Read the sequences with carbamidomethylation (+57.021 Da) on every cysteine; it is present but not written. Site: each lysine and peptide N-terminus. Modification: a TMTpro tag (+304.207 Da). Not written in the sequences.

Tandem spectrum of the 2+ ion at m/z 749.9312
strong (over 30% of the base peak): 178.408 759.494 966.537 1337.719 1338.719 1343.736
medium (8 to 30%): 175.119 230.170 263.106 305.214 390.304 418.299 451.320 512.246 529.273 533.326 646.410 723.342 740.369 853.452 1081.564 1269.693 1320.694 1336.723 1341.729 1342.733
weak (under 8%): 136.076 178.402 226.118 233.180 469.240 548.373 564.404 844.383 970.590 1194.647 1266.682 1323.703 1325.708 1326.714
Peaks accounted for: y1+ = 175.119, whole tag = 305.214, a1+ = 390.304, b1+ = 418.299, y4-NH3+ = 512.246, y4+ = 529.273, b2+ = 533.326, b3+ = 646.410, y6-NH3+ = 723.342, y6+ = 740.369, b4+ = 759.494, y7+ = 853.452, y8+ = 966.537, b6+ = 970.590, y9+ = 1081.564
Proposed sequence: IDIIPNPQER
ID confidence: 99%
PTMs: only the fixed ones
Chemical formula: C60[13C]7H112N16[15N]2O20
Theoretical neutral mass: 1497.8476 Da
Precursor mass error: +0.2 ppm
Intensity explained: 41%
Cleavages seen: 6 of 9
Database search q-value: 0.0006
Precursor neutral mass: 1497.848 Da

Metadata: This sample is of Homo sapiens origin. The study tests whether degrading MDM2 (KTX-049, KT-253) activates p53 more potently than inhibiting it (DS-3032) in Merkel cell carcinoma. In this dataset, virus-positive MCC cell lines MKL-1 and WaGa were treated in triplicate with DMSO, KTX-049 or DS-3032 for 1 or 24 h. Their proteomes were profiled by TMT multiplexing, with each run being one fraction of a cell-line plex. enzyme=trypsin. Peptides were fragmented with HCD and the spectra were recorded on Orbitrap Fusion Lumos.